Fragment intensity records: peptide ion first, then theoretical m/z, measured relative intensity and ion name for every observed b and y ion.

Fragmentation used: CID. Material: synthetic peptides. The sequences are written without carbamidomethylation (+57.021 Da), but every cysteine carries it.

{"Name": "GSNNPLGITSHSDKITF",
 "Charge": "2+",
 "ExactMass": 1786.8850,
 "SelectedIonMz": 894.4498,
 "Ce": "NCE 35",
 "mz_array": [373.147, 380.218, 470.199, 508.313, 539.767, 583.283, 623.340, 640.305, 659.854, 704.844, 708.380, 710.372, 753.389, 761.386, 765.402, 811.910, 822.423, 847.431, 854.437, 865.939, 934.463, 941.469, 1035.510, 1078.528, 1148.595, 1165.560, 1205.616, 1280.587, 1318.700, 1408.682, 1415.753, 1521.766],
 "intensity_array": [3, 1, 1, 4, 2, 4, 7, 3, 3, 14, 9, 7, 16, 100, 7, 80, 7, 9, 15, 12, 8, 2, 21, 7, 5, 3, 12, 8, 2, 5, 10, 2],
 "annotation": ["b4", "y3", "b5", "y4", "b11++", "b6", "y5", "b7", "y12++", "b14++", "y13++", "y6", "b8", "b15++", "y14++", "b16++", "y15++", "y7", "b9", "y16++", "y8", "b10", "y9", "b11", "y10", "b12", "y11", "b13", "y12", "b14", "y13", "b15"]}

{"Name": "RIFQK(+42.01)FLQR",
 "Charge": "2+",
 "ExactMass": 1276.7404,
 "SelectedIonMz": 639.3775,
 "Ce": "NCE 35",
 "mz_array": [270.192, 303.178, 358.216, 416.262, 417.261, 431.251, 488.292, 504.785, 545.319, 552.322, 561.327, 563.330, 715.425, 733.436, 861.494, 862.493, 975.577, 1008.562, 1103.636, 1121.647],
 "intensity_array": [4, 7, 22, 8, 12, 9, 4, 2, 25, 3, 3, 20, 60, 20, 17, 81, 88, 65, 100, 70],
 "annotation": ["b2", "y2", "b5++", "y3", "b3", "y6++", "b7++", "y7++", "b4", "b8++", "y8++", "y4", "b5", "y5", "y6", "b6", "b7", "y7", "b8", "y8"]}

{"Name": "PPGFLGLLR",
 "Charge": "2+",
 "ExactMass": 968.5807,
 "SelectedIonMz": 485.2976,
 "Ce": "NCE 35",
 "mz_array": [175.119, 195.113, 229.658, 288.203, 399.203, 401.287, 436.771, 458.309, 512.287, 571.393, 682.392, 718.461, 775.482, 795.476, 872.535],
 "intensity_array": [3, 2, 1, 2, 5, 2, 100, 21, 3, 14, 3, 8, 21, 5, 31],
 "annotation": ["y1", "b2", "y4++", "y2", "b4", "y3", "y8++", "y4", "b5", "y5", "b7", "y6", "y7", "b8", "y8"]}

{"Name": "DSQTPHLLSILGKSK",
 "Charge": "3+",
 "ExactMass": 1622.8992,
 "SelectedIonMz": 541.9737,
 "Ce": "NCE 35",
 "mz_array": [203.066, 234.145, 266.676, 323.218, 331.125, 366.734, 419.261, 432.173, 446.730, 479.818, 490.246, 532.345, 548.348, 596.874, 603.330, 645.429, 647.398, 711.427, 732.461, 739.404, 754.943, 845.545, 892.452, 1092.568],
 "intensity_array": [9, 1, 4, 2, 4, 1, 22, 15, 2, 2, 2, 18, 5, 100, 5, 2, 73, 98, 9, 2, 4, 1, 2, 2],
 "annotation": ["b2", "y2", "y5++", "y6++", "b3", "y7++", "y4", "b4", "b8++", "y9++", "b9++", "y5", "y10++", "y11++", "b11++", "y6", "y12++", "y13++", "y7", "b14++", "y14++", "y8", "b8", "b10"]}

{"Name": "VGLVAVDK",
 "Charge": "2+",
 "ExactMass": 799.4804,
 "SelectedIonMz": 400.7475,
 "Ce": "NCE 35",
 "mz_array": [147.113, 157.097, 262.140, 270.181, 322.703, 351.213, 361.208, 369.250, 432.245, 440.287, 531.314, 539.355, 644.398, 654.382, 701.419],
 "intensity_array": [4, 18, 6, 30, 30, 4, 12, 17, 50, 8, 100, 4, 54, 6, 62],
 "annotation": ["y1", "b2", "y2", "b3", "y6++", "y7++", "y3", "b4", "y4", "b5", "y5", "b6", "y6", "b7", "y7"]}

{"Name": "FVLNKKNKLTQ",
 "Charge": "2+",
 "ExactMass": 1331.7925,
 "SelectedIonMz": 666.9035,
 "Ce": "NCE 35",
 "mz_array": [247.144, 248.124, 360.228, 361.208, 366.224, 422.756, 430.272, 474.271, 486.803, 487.293, 489.303, 543.345, 593.369, 602.366, 603.346, 730.461, 731.441, 844.504, 859.536, 972.599, 973.579, 1085.683, 1086.663, 1185.731, 1186.731],
 "intensity_array": [11, 11, 3, 4, 1, 1, 3, 5, 8, 20, 4, 56, 100, 21, 24, 7, 29, 4, 13, 12, 21, 21, 23, 20, 23],
 "annotation": ["b2", "y2", "b3", "y3", "y6++", "b7++", "y7++", "b4", "b8++", "y8++", "y4", "b9++", "y10++", "b5", "y5", "b6", "y6", "b7", "y7", "b8", "y8", "b9", "y9", "y10", "b10"]}

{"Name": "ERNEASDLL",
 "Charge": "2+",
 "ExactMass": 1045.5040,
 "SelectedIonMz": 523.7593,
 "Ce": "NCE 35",
 "mz_array": [245.186, 360.213, 400.194, 401.670, 447.245, 458.212, 459.238, 529.237, 600.274, 647.325, 687.306, 761.368, 802.333, 915.417],
 "intensity_array": [6, 3, 2, 8, 5, 100, 4, 1, 11, 3, 9, 1, 24, 25],
 "annotation": ["y2", "y3", "b3", "b7++", "y4", "b8++", "y8++", "b4", "b5", "y6", "b6", "y7", "b7", "b8"]}

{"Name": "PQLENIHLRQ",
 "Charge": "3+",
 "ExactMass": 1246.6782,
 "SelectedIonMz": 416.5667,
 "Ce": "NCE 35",
 "mz_array": [147.076, 226.119, 277.164, 303.178, 333.706, 339.203, 390.727, 416.262, 455.249, 468.245, 473.261, 511.791, 551.312, 553.320, 575.820, 582.288, 666.405, 695.372, 780.448, 909.490],
 "intensity_array": [3, 24, 24, 12, 7, 7, 17, 1, 12, 5, 1, 100, 6, 34, 18, 11, 3, 8, 4, 2],
 "annotation": ["y1", "b2", "y4++", "y2", "y5++", "b3", "y6++", "y3", "y7++", "b4", "b8++", "y8++", "b9++", "y4", "y9++", "b5", "y5", "b6", "y6", "y7"]}

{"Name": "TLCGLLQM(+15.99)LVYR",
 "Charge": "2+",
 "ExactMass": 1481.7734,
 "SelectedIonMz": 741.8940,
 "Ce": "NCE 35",
 "mz_array": [338.182, 375.170, 432.191, 437.251, 545.275, 550.335, 634.828, 658.359, 691.370, 697.370, 786.418, 825.429, 933.453, 938.513, 1046.537, 1051.597, 1108.618, 1145.606, 1268.649, 1308.669],
 "intensity_array": [37, 3, 1, 20, 8, 10, 100, 12, 2, 17, 5, 40, 7, 36, 15, 5, 21, 36, 10, 17],
 "annotation": ["y2", "b3", "b4", "y3", "b5", "y4", "y10++", "b6", "y11++", "y5", "b7", "y6", "b8", "y7", "b9", "y8", "y9", "b10", "y10", "b11"]}

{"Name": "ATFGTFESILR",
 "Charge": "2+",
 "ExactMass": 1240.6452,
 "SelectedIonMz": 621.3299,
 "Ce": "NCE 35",
 "mz_array": [175.119, 288.203, 377.182, 401.287, 433.243, 478.230, 488.319, 535.287, 585.811, 754.341, 764.430, 841.373, 865.478, 922.499, 954.457, 1067.541, 1069.568],
 "intensity_array": [1, 12, 5, 7, 2, 7, 27, 100, 7, 5, 41, 2, 18, 33, 2, 3, 15],
 "annotation": ["y1", "y2", "b4", "y3", "y7++", "b5", "y4", "y9++", "y10++", "b7", "y6", "b8", "y7", "y8", "b9", "b10", "y9"]}

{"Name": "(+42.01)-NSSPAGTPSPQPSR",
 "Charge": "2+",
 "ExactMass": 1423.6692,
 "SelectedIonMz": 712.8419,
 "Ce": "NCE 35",
 "mz_array": [244.093, 331.125, 359.204, 428.178, 463.738, 487.262, 499.215, 547.783, 556.236, 584.315, 591.299, 634.815, 657.284, 671.347, 768.400, 841.369, 869.448, 926.469, 938.421, 997.506, 1066.480, 1094.559, 1181.591, 1250.565],
 "intensity_array": [4, 4, 26, 4, 1, 2, 8, 44, 7, 35, 11, 21, 45, 10, 93, 12, 13, 18, 100, 3, 16, 20, 1, 3],
 "annotation": ["b2", "b3", "y3", "b4", "y9++", "y4", "b5", "y11++", "b6", "y5", "y12++", "y13++", "b7", "y6", "y7", "b9", "y8", "y9", "b10", "y10", "b11", "y11", "y12", "b13"]}